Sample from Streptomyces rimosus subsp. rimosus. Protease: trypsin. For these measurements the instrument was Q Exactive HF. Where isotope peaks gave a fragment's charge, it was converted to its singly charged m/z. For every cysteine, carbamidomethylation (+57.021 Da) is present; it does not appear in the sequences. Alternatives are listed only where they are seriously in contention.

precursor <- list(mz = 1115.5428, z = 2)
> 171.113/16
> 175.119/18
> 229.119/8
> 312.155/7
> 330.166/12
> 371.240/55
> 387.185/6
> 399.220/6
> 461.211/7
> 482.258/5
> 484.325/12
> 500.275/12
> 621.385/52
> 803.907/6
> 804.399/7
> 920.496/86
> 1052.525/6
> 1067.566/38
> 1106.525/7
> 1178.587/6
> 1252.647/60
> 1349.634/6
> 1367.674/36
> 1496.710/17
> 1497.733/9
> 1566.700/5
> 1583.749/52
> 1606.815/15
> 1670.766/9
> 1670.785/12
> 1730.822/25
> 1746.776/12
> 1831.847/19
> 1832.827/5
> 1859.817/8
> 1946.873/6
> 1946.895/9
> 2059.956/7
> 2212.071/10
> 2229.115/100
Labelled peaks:
y1: 175.119
y3: 371.240
y4: 484.325
y5: 621.385
y8: 920.496
y9: 1067.566
y11: 1252.647
y12: 1367.674
y13: 1496.710
y14: 1583.749
y15: 1730.822
y16: 1831.847
y17: 1946.895
y18: 2059.956
b2: 171.113
b4: 399.220
b5: 500.275
b16: 1746.776
y10-NH3: 1178.587
b5-H2O: 482.258
int ID: 229.119
int IDT-H2O: 312.155
int IDT: 330.166
Proposed peptides:
- AVIDTFSEDGQFPSDHLPVR, 99%
Modified residues: none
Molecular formula: C99H148N26O33
Bonds covered: 14 of 19
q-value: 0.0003
Protein: Endonuclease/Exonuclease/phosphatase family protein (SRIMR7_36410, A0ABY3ZBU9)
Protein's organism: Streptomyces rimosus
Precursor neutral mass: 2229.071 Da
Stretches of unproven order: A1-V2, G10-Q11, P13-D15, P18-V19